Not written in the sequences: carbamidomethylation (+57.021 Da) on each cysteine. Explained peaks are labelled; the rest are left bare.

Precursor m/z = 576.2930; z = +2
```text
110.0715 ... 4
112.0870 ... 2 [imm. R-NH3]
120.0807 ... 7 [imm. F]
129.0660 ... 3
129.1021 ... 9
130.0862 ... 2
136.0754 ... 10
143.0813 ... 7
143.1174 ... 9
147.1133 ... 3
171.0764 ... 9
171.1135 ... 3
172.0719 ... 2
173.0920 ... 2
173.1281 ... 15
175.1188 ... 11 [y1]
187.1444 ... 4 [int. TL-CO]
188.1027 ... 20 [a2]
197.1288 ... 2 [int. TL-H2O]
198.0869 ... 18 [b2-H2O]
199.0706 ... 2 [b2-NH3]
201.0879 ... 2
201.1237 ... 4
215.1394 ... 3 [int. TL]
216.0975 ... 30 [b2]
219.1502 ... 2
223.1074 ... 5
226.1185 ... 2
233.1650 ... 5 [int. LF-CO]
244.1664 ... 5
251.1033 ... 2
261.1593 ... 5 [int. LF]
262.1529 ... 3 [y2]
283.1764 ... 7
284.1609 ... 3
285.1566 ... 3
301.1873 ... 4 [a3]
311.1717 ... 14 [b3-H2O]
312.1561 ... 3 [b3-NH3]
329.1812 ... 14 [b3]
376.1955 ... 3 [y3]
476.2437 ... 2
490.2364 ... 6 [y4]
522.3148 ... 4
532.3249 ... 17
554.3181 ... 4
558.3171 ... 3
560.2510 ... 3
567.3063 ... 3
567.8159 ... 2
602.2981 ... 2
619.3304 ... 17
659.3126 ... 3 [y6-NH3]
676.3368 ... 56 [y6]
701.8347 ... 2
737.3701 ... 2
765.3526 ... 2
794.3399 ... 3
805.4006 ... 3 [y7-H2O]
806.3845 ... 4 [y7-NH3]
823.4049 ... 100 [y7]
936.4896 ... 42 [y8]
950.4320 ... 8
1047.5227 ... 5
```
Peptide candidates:
#1 NTLFVSNNSR - 99%
PTMs: none | Elemental formula: C48H78N16O17 | Monoisotopic mass: 1150.5731 Da | Error: -1.4 ppm | Matched intensity: 66% | Backbone bonds with an ion: 7 of 9 | From protein: Chronophin (Pdxp, P60487) | Taxon: Mus musculus | Neutral mass: 1150.571 Da | Residues the ladder does not order: N1-T2, V5-S6

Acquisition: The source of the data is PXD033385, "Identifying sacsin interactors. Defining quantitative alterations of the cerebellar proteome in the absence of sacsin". Organisms in this study: Homo sapiens and Mus musculus. Sample details: strain: C57BL/6; material: cerebellum; genotype: wild type; extract: whole tissue lysate (8 M urea); method: Orbitrap Exploris 480. Digestion was done with trypsin. Peptide fragmentation: HCD.